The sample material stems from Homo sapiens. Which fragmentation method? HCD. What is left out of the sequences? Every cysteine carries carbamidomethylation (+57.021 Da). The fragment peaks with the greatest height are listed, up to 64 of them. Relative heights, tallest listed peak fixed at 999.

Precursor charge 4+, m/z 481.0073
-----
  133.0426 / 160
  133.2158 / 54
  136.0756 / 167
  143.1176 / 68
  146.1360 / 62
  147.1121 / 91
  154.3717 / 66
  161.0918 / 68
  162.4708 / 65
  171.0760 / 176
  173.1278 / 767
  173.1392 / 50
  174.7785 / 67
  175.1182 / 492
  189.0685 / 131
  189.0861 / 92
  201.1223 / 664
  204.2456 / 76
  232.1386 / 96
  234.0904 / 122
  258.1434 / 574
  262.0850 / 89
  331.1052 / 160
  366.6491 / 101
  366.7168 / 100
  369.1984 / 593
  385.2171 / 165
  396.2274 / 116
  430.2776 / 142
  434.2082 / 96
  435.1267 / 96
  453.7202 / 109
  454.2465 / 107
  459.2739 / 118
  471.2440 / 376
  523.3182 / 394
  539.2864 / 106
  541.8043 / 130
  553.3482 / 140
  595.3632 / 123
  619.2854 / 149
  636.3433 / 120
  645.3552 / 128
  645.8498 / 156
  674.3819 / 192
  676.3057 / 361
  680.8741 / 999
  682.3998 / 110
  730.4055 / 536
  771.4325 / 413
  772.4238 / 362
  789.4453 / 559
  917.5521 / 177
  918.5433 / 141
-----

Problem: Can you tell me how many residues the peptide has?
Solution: 17 residues.

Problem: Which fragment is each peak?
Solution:
y1 +R 175.1182
y2 +G 232.1386
y3 +H 369.1984
y5 +LI 595.3632
y6 2+ +H 366.7168
y7 +G 789.4453
y8 +K 917.5521
y8 2+ 459.2739
y9 2+ +K 523.3182
y11 2+ +ED 645.3552
y12 2+ +A 680.8741
y12 3+ 454.2465
y13 2+ +V 730.4055
b2 +CT 262.0850
y7-NH3 772.4238
y11-H2O 2+ 636.3433
b3-H2O 331.1052
a1 133.0426
a2 234.0904
int TS-CO 161.0918
int TS-H2O 171.0760
int SI-CO 173.1278
int TS 189.0861
int SI 201.1223

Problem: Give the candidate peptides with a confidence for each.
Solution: CTSIVAEDKKGHLIHGR [very high, 99%]

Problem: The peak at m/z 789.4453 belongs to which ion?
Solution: Peak m/z 789.4453 -> y7: the last 7 residues (GHLIHGR), charge 1+.

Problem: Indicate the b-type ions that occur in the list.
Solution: b2.

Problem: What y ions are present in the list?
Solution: y1, y2, y3, y5, y6, y7, y8, y9, y11, y12 and y13.